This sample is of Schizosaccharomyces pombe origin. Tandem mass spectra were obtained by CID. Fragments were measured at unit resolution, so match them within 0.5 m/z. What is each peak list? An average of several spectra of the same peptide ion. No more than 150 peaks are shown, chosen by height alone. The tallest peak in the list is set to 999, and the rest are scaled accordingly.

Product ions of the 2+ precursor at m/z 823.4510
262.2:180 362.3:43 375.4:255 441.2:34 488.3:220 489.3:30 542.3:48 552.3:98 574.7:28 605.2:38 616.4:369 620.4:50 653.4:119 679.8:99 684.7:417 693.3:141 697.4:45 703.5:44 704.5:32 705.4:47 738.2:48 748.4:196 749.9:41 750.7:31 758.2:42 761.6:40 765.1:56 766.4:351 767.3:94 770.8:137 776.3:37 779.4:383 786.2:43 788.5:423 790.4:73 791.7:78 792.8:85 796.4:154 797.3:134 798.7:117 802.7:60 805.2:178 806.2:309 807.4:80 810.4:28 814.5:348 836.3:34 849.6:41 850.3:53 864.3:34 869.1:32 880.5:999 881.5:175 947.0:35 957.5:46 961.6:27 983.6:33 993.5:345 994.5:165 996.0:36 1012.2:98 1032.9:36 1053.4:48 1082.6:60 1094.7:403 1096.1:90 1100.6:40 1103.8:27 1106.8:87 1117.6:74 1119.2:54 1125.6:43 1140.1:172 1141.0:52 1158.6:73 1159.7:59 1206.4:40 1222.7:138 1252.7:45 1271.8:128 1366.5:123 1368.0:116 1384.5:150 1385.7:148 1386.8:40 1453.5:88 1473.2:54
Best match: LFYQTITYQIISR
Reliability: firm, 99%
Molecular formula: C78H120N18O21; Monoisotopic mass: 1644.8875 Da; Cleavages seen: 10 of 12; From protein: pH-response regulator protein palA/rim20 (rim20, Q09807); Position in protein: 231-243; Organism: Schizosaccharomyces pombe; Residues whose order the peaks leave open: L1-F2, S12-R13
Marked peaks: 262.2 y2, 375.4 y3, 488.3 y4, 616.4 y5, 779.4 y6, 880.5 y7, 993.5 y8, 1094.7 y9, 1222.7 y10, 1385.7 y11, 693.3 y11++, 552.3 b4, 653.4 b5, 766.4 b6, 1158.6 b9, 1271.8 b10, 748.4 b6-H2O, 814.5 precursor-H2O++, 489.3 y4 13C, 767.3 b6 13C, 881.5 y7 13C, 994.5 y8 13C, 1159.7 b9 13C, 1386.8 y11 13C